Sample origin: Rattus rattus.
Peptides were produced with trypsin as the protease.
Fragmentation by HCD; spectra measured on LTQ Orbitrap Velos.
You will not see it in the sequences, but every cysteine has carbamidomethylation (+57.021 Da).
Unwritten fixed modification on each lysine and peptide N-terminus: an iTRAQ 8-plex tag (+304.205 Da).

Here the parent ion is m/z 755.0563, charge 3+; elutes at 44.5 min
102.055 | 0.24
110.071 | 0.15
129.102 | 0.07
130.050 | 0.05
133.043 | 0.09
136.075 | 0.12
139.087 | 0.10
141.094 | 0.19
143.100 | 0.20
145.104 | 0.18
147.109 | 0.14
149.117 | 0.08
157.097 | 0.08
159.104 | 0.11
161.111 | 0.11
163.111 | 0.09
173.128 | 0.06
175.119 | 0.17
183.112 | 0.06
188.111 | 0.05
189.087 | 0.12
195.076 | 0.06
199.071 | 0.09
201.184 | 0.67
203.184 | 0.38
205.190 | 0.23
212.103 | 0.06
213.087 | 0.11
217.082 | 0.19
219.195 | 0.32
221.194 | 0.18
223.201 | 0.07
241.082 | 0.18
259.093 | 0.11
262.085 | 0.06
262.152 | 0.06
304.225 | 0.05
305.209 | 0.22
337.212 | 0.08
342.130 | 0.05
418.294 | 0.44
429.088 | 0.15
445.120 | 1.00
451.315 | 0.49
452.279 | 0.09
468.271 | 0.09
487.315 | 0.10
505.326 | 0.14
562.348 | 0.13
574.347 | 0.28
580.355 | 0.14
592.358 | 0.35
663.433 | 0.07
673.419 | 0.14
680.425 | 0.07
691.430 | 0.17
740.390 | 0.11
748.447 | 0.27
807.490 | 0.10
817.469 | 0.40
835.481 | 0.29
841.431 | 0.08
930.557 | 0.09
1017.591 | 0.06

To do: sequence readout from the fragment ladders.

Converting the precursor at m/z 755.0563 (3+) to neutral mass gives 2262.147 Da.

The y-ion series, read from the C-terminus, with a start of 19.018 (water plus a proton):
y1 451.315: +432.297 = K(+304.21)
y2 580.355: +129.040 = E
y3 740.390: +160.035 = C(+57.02)
y4 841.431: +101.041 = T
Remainder from the last y ion to MH+: 1421.72 = an open gap

b-ion ladder, read starting at the N-terminus, from a single proton (1.007):
b1 418.294: +417.287 = L/I with the terminal +304.21
b2 505.326: +87.032 = S
b3 592.358: +87.032 = S
b4 691.430: +99.072 = V
b5 748.447: +57.017 = G
b6 835.481: +87.034 = S

Across the two ladders, b 835.481 to the complement of y 841.431: 587.25 = an open gap

Combined: LSSVGS[gap 587.25]TCEK. These steps give only the mass of each gap. L stands for leucine or isoleucine, which have the same mass.

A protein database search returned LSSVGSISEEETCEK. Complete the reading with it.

- ISEEE: calculated 587.244, observed 587.25
The peptide's calculated mass is 2262.151 Da.

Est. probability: 99%
Fragment ions: E immonium (102.055), C(cam) immonium (133.043), intact tag (305.209), b1 (418.294), y1 (451.315), b2-H2O (487.315), b2 (505.326), y2-H2O (562.348), b3-H2O (574.347), y2 (580.355), b3 (592.358), a4 (663.433), b4-H2O (673.419), b4 (691.430), y3 (740.390), b5 (748.447), a6 (807.490), b6-H2O (817.469), b6 (835.481), y4 (841.431), b7-H2O (930.557), b8-H2O (1017.591)